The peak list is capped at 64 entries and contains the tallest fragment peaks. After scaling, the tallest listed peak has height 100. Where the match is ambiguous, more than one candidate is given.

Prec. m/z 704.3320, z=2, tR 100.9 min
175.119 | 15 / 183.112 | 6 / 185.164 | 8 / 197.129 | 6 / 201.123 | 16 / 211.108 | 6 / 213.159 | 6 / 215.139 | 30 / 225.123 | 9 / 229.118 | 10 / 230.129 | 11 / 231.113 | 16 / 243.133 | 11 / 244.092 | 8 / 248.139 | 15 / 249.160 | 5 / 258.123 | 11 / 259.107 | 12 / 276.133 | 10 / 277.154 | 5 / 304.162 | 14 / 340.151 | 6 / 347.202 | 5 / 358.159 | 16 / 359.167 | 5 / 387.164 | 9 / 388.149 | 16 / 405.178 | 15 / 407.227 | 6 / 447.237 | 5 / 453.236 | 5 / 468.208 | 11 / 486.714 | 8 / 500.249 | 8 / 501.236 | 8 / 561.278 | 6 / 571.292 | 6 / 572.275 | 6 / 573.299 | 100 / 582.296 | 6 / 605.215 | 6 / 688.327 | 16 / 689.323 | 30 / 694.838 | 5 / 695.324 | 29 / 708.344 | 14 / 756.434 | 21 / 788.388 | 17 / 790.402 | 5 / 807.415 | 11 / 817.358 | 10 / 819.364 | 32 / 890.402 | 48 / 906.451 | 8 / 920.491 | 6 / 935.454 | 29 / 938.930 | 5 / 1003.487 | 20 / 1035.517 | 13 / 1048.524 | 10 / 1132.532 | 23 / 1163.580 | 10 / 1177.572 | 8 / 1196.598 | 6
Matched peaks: 175.119 y1, 347.202 y3, 573.299 y5, 688.327 y6, 819.364 y7, 890.402 y8, 1003.487 y9, 1132.532 y10, 276.133 b2, 405.178 b3, 258.123 b2-H2O, 259.107 b2-NH3, 387.164 b3-H2O, 388.149 b3-NH3, 500.249 b4-H2O, 501.236 b4-NH3, 571.292 b5-H2O, 572.275 b5-NH3, 817.358 b7-H2O, 248.139 a2, 695.324 prec-H2O++, 215.139 int EL-CO, 225.123 int EL-H2O, 243.133 int EL
Candidates, best first:
* QFELAMDPETAR, 99%
Calculated mass: 1406.6500 Da | Cleavages seen: 8 of 11 | Source protein: Phosphomethylpyrimidine synthase (thiC, O67259) | Protein's organism: Aquifex aeolicus

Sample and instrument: The sample originates from Aquifex aeolicus. The sample: strain: VF5; material: cells; medium: SME mineral medium with thiosulfate under H2/CO2; time: late exponential phase; extract: total protein extract (5% SDS), S-Trap digestion. Proteins were proteolysed with trypsin. MS2 spectra: HCD, acquired on Q Exactive.